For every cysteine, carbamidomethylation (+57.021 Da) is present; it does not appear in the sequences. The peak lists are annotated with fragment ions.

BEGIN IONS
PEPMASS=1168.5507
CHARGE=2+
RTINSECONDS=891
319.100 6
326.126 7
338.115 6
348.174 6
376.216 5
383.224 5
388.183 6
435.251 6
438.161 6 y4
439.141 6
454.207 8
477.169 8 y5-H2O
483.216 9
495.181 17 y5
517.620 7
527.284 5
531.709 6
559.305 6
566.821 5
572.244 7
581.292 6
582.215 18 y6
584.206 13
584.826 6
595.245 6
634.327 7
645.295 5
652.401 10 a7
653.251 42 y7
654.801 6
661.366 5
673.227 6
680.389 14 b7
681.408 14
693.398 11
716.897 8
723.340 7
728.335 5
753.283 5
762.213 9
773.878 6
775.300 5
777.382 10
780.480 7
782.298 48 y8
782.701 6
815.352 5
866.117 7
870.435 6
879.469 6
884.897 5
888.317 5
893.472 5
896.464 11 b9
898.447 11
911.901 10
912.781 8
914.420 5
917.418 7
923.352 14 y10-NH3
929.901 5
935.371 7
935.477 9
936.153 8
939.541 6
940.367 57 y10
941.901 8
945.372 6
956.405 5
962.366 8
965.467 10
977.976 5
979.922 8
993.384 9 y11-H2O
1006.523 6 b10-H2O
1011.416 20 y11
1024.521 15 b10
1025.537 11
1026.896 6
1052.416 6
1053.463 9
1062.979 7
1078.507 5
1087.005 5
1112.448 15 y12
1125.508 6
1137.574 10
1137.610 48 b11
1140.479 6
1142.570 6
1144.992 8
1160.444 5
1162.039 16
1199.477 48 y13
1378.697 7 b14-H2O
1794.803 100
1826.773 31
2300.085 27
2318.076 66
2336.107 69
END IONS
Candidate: VIPAADLSEQISTAGTEASGTGNM(+15.99)
Confidence in the match: secure
Runners-up: nothing close
Molecular formula: C95H158N26O40S
Calculated monoisotopic mass: 2335.0849 Da
Matched intensity: 34%
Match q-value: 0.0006
Neutral mass: 2335.087 Da
Order not fixed by the main ion series: V1-L7, S8-E9, G15-T16, T21-M24

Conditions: The sample was obtained from Homo sapiens. The protease used was trypsin. The fragmentation method was CID, and the measurements were made on timsTOF Pro.